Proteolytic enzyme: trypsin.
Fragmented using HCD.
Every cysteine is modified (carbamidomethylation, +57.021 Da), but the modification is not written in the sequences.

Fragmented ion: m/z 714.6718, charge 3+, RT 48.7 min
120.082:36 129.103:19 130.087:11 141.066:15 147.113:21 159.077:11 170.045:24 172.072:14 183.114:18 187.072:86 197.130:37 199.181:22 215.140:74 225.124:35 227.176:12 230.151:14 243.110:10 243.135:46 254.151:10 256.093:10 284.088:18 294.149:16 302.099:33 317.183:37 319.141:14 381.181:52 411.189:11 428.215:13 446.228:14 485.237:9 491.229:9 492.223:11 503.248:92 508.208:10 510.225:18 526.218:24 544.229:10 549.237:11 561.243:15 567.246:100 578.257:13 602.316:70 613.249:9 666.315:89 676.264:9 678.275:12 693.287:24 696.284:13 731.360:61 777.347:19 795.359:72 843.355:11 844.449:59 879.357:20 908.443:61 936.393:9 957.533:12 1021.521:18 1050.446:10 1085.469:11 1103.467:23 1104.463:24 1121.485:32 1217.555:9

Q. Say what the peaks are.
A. 147.113 y1; 294.149 y2; 381.181 y3; 510.225 y4; 567.246 y5; 666.315 y6; 795.359 y7; 908.443 y8; 1021.521 y9; 243.135 b2; 544.229 b5; 936.393 b9; 1050.446 b10; 1121.485 b11; 129.103 y1-H2O; 130.087 y1-NH3; 230.151 y2-CH4SO; 317.183 y3-CH4SO; 446.228 y4-CH4SO; 503.248 y5-CH4SO; 549.237 y5-H2O; 602.316 y6-CH4SO; 731.360 y7-CH4SO; 777.347 y7-H2O; 844.449 y8-CH4SO; 957.533 y9-CH4SO; 225.124 b2-H2O; 411.189 b4-H2O; 526.218 b5-H2O; 613.249 b6-H2O; 1103.467 b11-H2O; 1104.463 b11-NH3; 215.140 a2; 159.077 int. GE-CO; 172.072 int. GN; 187.072 int. GE; 199.181 int. LI-CO; 227.176 int. LI; 243.110 int. GNA; 284.088 int. GED-H2O; 302.099 int. GED; 319.141 int. FGN; 120.082 immonium F

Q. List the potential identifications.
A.
#1 ELGEDSTFGNALIEVGESM[+15.9949]K (prob. 0.99)